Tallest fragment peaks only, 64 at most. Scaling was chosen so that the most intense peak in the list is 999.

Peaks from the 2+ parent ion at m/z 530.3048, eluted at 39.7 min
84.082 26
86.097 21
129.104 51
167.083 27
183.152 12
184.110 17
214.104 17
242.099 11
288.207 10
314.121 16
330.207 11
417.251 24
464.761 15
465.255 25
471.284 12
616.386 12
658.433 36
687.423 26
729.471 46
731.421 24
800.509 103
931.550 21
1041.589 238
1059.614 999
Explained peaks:
m/z 288.207: y2+
m/z 417.251: y3+
m/z 658.433: y5+
m/z 729.471: y6+
m/z 800.509: y7+
m/z 931.550: y8+
m/z 464.761: b8++
m/z 242.099: b2-H2O+
m/z 314.121: b3-NH3+
m/z 1059.614: precursor+
m/z 84.082: imm(K-NH3)
m/z 86.097: imm(L/I)
Call: QMAAKLERL
Confidence: almost certain, 99%
Modifications: none
Mass error: +4.1 ppm
Intensity explained: 74%
Bonds covered: 7 of 8
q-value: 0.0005
Protein: Stathmin (STMN1, P16949)
Residues: 115-123
Neutral mass: 1058.595 Da

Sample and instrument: Taxonomy: Homo sapiens. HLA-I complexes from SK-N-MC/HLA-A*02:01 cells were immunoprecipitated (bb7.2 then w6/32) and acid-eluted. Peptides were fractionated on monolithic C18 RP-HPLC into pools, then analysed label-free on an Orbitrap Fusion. Recorded for this sample: run type: fraction series; strain: SK-N-MC expressing HLA-A*02:01; material: cells; health: Ewing sarcoma; treatment: untreated; extract: HLA class I peptides (bb7.2 immunoprecipitation); fraction: 7. The peptides were analyzed without enzymatic digestion. Analysis was carried out on Orbitrap Fusion.